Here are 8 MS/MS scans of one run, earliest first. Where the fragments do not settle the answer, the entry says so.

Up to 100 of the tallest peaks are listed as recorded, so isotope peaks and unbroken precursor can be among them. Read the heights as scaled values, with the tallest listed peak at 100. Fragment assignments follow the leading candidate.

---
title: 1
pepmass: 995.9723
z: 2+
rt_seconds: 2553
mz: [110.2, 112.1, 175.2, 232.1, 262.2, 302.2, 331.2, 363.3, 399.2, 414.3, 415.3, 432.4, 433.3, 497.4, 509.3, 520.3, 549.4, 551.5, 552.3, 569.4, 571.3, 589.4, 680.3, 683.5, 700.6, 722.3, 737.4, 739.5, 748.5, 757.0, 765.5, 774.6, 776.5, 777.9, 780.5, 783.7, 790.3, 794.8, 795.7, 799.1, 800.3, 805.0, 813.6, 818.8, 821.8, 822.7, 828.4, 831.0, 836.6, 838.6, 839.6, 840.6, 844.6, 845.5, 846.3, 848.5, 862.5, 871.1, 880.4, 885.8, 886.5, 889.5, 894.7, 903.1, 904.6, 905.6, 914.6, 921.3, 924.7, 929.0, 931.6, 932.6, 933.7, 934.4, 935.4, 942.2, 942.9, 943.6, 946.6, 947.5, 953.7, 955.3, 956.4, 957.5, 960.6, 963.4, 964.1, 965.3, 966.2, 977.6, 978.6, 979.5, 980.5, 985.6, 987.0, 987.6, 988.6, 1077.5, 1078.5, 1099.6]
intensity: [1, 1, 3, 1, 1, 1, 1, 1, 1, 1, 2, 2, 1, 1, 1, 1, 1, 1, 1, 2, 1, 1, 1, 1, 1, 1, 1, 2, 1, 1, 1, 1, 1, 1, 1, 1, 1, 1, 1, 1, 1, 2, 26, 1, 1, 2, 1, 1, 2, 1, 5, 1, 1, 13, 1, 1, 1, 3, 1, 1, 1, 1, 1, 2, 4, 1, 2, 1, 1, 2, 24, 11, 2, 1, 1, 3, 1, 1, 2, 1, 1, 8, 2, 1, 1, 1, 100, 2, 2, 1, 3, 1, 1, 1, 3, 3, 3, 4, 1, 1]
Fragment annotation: {"175.2": "y1 +R", "739.5": "y7", "845.5": "y14++", "1077.5": "a9", "987.0": "precursor-H2O++"}
First choice: GEDLREQNYM(+15.99)GLHTVGR [good, 90%]
Explained intensity: 9%; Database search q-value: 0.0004

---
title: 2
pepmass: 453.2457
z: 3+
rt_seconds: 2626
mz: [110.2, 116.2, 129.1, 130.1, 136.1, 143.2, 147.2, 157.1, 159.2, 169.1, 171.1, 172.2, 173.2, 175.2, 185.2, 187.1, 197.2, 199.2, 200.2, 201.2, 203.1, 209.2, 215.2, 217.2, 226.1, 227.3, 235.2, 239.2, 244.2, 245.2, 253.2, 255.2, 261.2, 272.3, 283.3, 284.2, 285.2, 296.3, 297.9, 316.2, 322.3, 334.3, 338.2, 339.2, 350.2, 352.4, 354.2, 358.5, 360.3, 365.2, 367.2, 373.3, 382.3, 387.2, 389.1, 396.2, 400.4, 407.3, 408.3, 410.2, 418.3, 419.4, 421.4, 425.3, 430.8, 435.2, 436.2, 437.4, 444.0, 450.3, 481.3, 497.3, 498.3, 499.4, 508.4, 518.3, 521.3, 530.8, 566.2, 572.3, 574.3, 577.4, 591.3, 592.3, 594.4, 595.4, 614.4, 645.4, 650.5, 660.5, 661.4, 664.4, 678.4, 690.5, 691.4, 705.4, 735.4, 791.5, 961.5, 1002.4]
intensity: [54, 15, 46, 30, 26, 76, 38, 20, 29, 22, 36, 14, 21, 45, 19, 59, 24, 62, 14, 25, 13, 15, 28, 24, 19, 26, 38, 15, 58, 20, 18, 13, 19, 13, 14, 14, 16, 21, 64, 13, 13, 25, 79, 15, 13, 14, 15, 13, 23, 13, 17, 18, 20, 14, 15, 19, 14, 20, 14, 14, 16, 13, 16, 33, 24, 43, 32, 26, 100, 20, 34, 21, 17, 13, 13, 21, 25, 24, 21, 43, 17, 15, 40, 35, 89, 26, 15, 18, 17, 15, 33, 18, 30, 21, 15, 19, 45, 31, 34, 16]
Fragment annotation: {"175.2": "y1 +R", "338.2": "y2 +Y", "574.3": "y4 +HV", "645.4": "y5 +A", "961.5": "y8 +SND", "481.3": "y8++", "530.8": "y9++ +V", "227.3": "b2 +II", "157.1": "y1-H2O", "209.2": "b2-H2O", "199.2": "a2", "110.2": "imm H", "136.1": "imm Y"}
First choice: IIAVSNDAHVYR [firm, 99%]
Explained intensity: 17%; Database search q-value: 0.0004

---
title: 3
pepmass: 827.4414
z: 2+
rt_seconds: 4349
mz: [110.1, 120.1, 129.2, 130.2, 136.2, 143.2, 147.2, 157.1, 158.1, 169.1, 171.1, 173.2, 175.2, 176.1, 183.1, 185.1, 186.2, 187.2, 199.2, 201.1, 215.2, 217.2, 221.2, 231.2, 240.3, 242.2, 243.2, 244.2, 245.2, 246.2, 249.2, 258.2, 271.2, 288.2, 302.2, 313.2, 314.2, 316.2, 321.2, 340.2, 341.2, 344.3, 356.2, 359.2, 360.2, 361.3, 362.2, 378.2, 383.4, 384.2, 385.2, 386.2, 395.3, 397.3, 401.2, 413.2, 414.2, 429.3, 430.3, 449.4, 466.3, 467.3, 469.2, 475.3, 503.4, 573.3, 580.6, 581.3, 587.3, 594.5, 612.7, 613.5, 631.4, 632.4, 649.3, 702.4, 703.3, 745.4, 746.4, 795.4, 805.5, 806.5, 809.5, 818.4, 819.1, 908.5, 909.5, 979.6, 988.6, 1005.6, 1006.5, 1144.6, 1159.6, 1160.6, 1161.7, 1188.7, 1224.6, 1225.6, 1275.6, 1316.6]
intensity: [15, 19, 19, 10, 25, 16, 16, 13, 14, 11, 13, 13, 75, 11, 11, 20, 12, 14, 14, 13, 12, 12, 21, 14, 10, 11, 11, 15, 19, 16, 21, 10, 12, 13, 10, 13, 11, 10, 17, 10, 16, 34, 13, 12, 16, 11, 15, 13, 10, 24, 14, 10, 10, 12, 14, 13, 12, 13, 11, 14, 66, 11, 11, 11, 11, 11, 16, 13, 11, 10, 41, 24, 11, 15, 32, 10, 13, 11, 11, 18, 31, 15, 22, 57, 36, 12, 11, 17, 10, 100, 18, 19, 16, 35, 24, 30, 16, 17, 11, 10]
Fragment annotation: {"175.2": "y1 +R", "395.3": "y3 +GY", "466.3": "y4 +A", "795.4": "y7 +SIE", "908.5": "y8 +L", "1005.6": "y9 +P", "503.4": "y9++", "1161.7": "y10 +R", "581.3": "y10++", "249.2": "b2 +FT", "362.2": "b3 +I", "649.3": "b5 +MR", "746.4": "b6 +P", "1188.7": "b10", "157.1": "y1-H2O", "158.1": "y1-NH3", "321.2": "y2-NH3", "988.6": "y9-NH3", "1144.6": "y10-NH3", "231.2": "b2-H2O", "344.3": "b3-H2O", "475.3": "b4-H2O", "631.4": "b5-H2O", "632.4": "b5-NH3", "221.2": "a2", "818.4": "precursor-H2O++", "136.2": "imm Y", "467.3": "y4 M+1", "1006.5": "y9 M+1"}
First choice: FTIMRPLSIEAGYR [tentative, 50%]; alternatively FTLMRPLSIEAGYR [tentative, 50%]
I/L variants: identical fragment masses.

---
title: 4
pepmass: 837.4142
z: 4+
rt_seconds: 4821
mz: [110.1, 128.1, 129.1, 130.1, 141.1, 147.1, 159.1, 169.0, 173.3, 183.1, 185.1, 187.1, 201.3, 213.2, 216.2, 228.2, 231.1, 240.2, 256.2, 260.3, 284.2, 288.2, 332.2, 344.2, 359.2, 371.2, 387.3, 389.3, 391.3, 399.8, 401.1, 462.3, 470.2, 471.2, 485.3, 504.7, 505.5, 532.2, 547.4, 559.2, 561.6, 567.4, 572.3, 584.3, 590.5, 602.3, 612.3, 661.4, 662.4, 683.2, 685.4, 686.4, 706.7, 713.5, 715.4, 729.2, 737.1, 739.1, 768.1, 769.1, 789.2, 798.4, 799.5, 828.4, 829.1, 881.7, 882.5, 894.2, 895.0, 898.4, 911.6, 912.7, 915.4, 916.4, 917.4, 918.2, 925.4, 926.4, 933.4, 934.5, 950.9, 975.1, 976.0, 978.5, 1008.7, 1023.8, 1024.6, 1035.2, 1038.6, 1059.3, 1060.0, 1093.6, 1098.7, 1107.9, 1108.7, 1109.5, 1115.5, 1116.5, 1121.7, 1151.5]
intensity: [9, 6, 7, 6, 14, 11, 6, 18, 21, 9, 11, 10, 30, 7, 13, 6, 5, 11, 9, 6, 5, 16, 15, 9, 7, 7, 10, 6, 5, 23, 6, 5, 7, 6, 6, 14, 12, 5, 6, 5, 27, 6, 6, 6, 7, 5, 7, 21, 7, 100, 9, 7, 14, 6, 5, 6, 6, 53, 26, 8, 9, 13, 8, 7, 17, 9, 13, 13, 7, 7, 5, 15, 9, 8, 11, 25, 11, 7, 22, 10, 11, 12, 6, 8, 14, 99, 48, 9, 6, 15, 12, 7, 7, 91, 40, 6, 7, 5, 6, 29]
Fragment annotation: {"147.1": "y1 +K", "260.3": "y2 +L", "391.3": "y3 +M", "462.3": "y4 +A", "590.5": "y5 +Q", "661.4": "y6 +A", "798.4": "y7 +H", "399.8": "y7++", "911.6": "y8 +L", "1008.7": "y9 +P", "1121.7": "y10 +I", "561.6": "y10++", "789.2": "y14++", "917.4": "y16++ +AW", "975.1": "y17++ +D", "1023.8": "y18++ +P", "683.2": "y18+++", "1059.3": "y19++ +A", "706.7": "y19+++", "1107.9": "y20++ +P", "739.1": "y20+++", "1151.5": "y21++ +S", "768.1": "y21+++", "201.3": "b2 +VT", "387.3": "b4 +GE", "602.3": "b6 +TN", "933.4": "b9 +TDD", "183.1": "b2-H2O", "240.2": "b3-H2O", "470.2": "b5-H2O", "584.3": "b6-H2O", "685.4": "b7-H2O", "915.4": "b9-H2O", "1115.5": "b11-H2O", "173.3": "a2", "110.1": "imm H", "159.1": "imm W", "662.4": "y6 M+1", "799.5": "y7 M+1", "934.5": "b9 M+1"}
First choice: VTGETNTDDLSPAPDAWSRPDIPLHAQAMLK [firm, 99%]
Explained intensity: 57%; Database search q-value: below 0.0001

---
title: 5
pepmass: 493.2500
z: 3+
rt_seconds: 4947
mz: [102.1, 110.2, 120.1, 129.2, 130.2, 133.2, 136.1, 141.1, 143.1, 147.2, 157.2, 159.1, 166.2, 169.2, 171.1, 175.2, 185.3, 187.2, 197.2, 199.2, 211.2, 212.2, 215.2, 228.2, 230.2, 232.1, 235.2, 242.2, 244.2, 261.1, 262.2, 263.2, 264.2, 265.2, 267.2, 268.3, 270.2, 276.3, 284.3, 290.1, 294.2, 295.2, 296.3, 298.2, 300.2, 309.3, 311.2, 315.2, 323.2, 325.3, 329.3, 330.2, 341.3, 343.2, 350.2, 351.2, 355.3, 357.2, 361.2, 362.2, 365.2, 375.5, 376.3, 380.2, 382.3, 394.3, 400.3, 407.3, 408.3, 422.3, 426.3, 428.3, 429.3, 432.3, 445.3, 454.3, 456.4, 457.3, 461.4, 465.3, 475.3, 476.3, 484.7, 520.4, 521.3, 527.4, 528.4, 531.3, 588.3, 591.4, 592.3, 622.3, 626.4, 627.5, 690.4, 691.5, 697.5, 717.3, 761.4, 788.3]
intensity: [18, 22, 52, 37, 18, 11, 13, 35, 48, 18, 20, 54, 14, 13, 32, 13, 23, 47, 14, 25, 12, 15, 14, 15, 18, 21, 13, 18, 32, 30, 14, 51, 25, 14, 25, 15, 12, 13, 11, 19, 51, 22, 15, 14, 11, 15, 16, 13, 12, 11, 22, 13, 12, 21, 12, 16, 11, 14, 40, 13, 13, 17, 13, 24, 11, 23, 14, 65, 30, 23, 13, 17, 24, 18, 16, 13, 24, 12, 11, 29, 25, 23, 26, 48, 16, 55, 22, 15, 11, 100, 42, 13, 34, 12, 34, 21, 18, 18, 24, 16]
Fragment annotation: {"147.2": "y1 +K", "294.2": "y2 +M(+15.99)", "407.3": "y3 +L", "520.4": "y4 +L", "591.4": "y5 +A", "690.4": "y6 +V", "761.4": "y7 +A", "187.2": "b2 +GE", "244.2": "b3 +G", "357.2": "b4 +I", "428.3": "b5 +A", "588.3": "b6 +C(+57.02)", "717.3": "b7 +E", "788.3": "b8 +A", "129.2": "y1-H2O", "527.4": "b11-H2O++", "159.1": "a2", "521.3": "y4 M+1", "592.3": "y5 M+1"}
First choice: GEGIAC(+57.02)EAVALLM(+15.99)K [firm, 99%]
Explained intensity: 31%; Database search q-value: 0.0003

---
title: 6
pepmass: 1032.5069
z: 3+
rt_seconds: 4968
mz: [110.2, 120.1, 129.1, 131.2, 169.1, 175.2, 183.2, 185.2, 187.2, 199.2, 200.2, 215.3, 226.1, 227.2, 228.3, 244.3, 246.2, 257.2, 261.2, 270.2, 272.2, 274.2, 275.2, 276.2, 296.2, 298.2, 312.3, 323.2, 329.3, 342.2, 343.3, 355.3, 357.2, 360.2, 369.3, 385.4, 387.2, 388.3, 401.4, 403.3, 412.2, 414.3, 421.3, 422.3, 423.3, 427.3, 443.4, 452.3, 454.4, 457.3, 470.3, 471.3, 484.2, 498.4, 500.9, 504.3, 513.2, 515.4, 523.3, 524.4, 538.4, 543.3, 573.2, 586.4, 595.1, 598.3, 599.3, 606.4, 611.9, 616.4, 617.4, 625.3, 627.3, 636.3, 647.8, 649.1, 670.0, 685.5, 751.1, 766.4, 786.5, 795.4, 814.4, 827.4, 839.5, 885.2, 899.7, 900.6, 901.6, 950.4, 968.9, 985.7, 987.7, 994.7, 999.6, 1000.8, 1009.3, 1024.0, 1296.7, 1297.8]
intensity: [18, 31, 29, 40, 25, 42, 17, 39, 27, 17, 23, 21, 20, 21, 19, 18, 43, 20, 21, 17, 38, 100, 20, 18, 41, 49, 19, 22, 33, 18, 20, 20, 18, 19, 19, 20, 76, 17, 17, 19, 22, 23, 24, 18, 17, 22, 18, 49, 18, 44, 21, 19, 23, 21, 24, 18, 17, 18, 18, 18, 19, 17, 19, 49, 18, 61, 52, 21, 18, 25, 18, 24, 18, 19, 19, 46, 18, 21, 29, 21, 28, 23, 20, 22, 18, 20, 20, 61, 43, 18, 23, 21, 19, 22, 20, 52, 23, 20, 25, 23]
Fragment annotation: {"175.2": "y1 +R", "272.2": "y2 +P", "329.3": "y3 +G", "457.3": "y5 +GA", "586.4": "y6 +E", "685.5": "y7 +V", "343.3": "y7++", "786.5": "y8 +T", "999.6": "y10 +VN", "1296.7": "y13 +PAE", "649.1": "y13++", "987.7": "y19++", "274.2": "b2 +IC(+57.02)", "387.2": "b3 +L", "369.3": "b3-H2O", "246.2": "a2", "900.6": "y9 or b16++", "110.2": "imm H", "120.1": "imm F", "388.3": "b3 M+1", "1297.8": "y13 M+1"}
First choice: IC(+57.02)LFTLSDDGHLVAQEPAEVNTVEGAGPR [firm, 99%]
Explained intensity: 29%; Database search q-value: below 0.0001

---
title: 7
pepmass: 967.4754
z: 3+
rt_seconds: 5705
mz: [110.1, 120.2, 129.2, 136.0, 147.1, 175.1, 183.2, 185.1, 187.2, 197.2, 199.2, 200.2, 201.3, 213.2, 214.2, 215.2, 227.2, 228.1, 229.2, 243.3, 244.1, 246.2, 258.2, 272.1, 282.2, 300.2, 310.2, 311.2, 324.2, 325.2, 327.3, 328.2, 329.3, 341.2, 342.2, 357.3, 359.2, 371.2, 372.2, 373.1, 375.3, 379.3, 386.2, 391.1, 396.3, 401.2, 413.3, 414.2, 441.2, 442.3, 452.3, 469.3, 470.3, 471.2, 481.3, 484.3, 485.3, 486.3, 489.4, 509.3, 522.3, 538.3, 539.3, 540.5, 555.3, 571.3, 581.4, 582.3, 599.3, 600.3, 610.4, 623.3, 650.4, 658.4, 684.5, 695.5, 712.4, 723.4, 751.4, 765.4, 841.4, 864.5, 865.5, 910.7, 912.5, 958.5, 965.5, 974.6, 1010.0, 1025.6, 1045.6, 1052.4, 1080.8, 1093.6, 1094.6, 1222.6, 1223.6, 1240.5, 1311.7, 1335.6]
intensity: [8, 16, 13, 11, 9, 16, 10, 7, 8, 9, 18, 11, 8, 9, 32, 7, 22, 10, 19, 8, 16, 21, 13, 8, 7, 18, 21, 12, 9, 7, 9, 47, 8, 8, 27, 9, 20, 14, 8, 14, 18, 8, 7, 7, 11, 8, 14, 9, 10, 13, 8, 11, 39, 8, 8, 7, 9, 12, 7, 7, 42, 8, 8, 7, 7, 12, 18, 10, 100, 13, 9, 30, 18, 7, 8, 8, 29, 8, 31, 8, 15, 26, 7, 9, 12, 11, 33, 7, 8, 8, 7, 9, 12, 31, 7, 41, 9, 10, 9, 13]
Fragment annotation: {"147.1": "y1 +K", "310.2": "y2 +Y", "213.2": "y3++ +D", "522.3": "y4 +P", "650.4": "y5 +K", "765.4": "y6 +D", "912.5": "y7 +F", "1025.6": "y8 +I", "1240.5": "y11 +GSA", "1311.7": "y12 +A", "910.7": "y16++", "974.6": "y18++ +GA", "1010.0": "y19++ +A", "1045.6": "y20++ +A", "214.2": "b2 +VN", "328.2": "b3 +N", "441.2": "b4 +I", "1222.6": "y11-H2O", "197.2": "b2-NH3", "481.3": "b5-NH3", "723.4": "b7-NH3", "864.5": "b9-H2O", "300.2": "a3", "413.3": "a4", "470.3": "a5", "120.2": "imm F", "136.0": "imm Y"}
First choice: VNNIGEIAAAGADM(+15.99)FVAGSAIFDKPDYK [firm, 99%]
Explained intensity: 32%; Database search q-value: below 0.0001

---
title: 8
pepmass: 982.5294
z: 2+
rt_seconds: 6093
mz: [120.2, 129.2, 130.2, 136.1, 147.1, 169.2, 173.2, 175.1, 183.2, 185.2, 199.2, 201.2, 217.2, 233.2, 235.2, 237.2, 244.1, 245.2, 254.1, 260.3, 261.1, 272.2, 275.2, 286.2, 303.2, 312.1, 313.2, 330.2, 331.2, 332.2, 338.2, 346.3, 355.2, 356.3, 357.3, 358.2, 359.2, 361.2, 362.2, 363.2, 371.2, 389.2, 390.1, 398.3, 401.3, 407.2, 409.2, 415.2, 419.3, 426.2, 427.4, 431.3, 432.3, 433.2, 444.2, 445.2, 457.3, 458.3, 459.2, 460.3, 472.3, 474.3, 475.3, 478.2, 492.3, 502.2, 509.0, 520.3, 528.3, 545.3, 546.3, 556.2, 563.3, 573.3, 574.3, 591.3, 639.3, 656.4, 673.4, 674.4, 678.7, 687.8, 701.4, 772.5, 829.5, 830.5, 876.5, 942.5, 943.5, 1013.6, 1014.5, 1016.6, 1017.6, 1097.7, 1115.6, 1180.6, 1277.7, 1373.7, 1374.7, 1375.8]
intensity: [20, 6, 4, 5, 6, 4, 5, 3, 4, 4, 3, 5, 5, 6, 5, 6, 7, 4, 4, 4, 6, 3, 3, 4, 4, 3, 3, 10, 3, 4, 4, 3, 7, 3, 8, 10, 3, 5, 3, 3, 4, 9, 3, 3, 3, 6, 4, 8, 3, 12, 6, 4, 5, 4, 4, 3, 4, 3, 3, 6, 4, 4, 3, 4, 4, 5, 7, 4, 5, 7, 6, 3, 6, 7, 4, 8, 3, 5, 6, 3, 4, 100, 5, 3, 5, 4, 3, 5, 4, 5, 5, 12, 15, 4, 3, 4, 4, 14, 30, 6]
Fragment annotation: {"147.1": "y1 +K", "260.3": "y2 +L", "361.2": "y3 +T", "432.3": "y4 +A", "545.3": "y5 +L", "673.4": "y6 +Q", "772.5": "y7 +V", "1016.6": "y9 +PF", "1373.7": "y12 +PPY", "687.8": "y12++", "173.2": "b2 +GD", "407.2": "b4 +FS", "520.3": "b5 +L", "591.3": "b6 +A", "129.2": "y1-H2O", "415.2": "y4-NH3", "656.4": "y6-NH3", "389.2": "b4-H2O", "502.2": "b5-H2O", "573.3": "b6-H2O", "492.3": "a5", "563.3": "a6", "1017.6": "a10", "120.2": "imm F", "136.1": "imm Y", "390.1": "b4-H2O M+1"}
First choice: GDFSLAPPYPFVQLATLK [firm, 99%]
Explained intensity: 44%; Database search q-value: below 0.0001

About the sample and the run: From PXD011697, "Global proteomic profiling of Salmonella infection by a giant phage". Sample conditions: organism: Salmonella enterica serovar Typhimurium; material: cells; medium: M9CA medium with glucose. Peptides were generated by digestion with trypsin. Instrument used: Orbitrap Fusion Lumos. Expect fragment mass errors of up to 0.5 m/z.